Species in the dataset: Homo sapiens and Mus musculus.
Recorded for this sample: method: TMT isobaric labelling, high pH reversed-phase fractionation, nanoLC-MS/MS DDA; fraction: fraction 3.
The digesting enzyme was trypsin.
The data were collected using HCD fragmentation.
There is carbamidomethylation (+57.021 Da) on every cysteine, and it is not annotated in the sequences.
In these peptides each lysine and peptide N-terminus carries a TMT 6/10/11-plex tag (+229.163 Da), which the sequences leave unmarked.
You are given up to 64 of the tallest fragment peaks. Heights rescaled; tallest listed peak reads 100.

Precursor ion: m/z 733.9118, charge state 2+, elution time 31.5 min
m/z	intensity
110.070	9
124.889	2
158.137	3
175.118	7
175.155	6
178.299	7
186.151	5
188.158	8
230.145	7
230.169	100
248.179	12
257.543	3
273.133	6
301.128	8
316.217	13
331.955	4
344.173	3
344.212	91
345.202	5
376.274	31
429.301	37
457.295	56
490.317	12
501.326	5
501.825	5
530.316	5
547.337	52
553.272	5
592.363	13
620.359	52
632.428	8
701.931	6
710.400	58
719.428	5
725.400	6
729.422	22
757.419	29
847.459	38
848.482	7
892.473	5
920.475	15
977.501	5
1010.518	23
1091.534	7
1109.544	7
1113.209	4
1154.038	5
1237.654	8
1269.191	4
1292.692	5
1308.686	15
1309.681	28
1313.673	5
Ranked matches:
  NIYHYGNK [99%]
PTMs: only the fixed ones | Error: +0.5 ppm | Matched intensity: 78% | Bond coverage: 7 of 7 | Species: Mus musculus
Annotation: [(376.274, "y1"), (490.317, "y2"), (547.337, "y3"), (710.400, "y4"), (847.459, "y5"), (1010.518, "y6"), (344.212, "b1"), (457.295, "b2"), (620.359, "b3"), (757.419, "b4"), (920.475, "b5"), (977.501, "b6"), (1091.534, "b7"), (530.316, "y3-NH3"), (316.217, "a1"), (429.301, "a2"), (592.363, "a3"), (729.422, "a4"), (725.400, "p-NH3++"), (273.133, "int(YH-CO)"), (301.128, "int(YH)"), (110.070, "imm(H)"), (230.169, "cleaved tag")]